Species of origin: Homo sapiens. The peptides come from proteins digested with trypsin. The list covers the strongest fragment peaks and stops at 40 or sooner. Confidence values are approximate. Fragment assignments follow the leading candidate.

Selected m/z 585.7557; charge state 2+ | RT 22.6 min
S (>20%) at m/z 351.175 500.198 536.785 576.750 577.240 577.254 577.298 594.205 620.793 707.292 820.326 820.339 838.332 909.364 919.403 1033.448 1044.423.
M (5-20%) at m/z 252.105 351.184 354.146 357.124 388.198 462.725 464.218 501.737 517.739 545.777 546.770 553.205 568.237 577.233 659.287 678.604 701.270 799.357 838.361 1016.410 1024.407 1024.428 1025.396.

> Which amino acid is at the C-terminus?
It is lysine (K).

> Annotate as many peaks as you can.
1033.448 = y8, 838.332 = b6, 707.292 = b5, 594.205 = b4, 909.364 = b7, 820.326 = y6, 919.403 = y7, 576.750 = precursor-H2O 2+, 351.175 = b3, 577.240 = precursor-NH3 2+, 577.298 = y5, 1024.407 = b8, 252.105 = b2, 1016.410 = y8-NH3, 464.218 = y4, 354.146 = b5 2+

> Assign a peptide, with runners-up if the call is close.
1) HNVY[Phospho]IMADK	99%